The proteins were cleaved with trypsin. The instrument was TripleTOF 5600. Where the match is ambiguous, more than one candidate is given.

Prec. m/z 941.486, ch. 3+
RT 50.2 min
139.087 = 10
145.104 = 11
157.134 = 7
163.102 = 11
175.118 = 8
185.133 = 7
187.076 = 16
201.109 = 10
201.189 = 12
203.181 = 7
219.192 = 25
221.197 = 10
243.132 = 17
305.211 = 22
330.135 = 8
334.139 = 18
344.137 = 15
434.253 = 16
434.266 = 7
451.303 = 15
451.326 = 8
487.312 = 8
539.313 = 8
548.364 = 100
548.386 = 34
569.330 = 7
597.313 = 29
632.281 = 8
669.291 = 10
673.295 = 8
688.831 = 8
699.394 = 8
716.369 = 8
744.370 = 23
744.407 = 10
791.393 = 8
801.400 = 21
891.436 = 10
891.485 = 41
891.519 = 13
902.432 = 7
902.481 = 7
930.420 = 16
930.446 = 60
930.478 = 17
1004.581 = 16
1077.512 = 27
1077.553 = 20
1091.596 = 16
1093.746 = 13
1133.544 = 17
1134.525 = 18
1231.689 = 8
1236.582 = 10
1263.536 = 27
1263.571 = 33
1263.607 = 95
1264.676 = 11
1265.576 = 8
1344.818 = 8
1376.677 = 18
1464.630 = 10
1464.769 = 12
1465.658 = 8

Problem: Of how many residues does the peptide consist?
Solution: The peptide has 19 residues.

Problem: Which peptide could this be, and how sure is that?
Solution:
- (+304.21)-EYFGEFGEIEAIELPMDPK(+304.21)	99%

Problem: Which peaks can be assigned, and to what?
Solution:
  305.211 cleaved tag
  334.139 internal-FGE
  434.253 b1
  548.364 y2
  569.330 a2
  597.313 b2
  744.370 b3
  801.400 b4
  891.485 y5
  930.446 b5
  1004.581 y6
  1077.512 b6
  1134.525 b7
  1263.571 b8
  1376.677 b9

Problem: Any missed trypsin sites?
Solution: None were missed.

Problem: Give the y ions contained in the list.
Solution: y2, y5 and y6.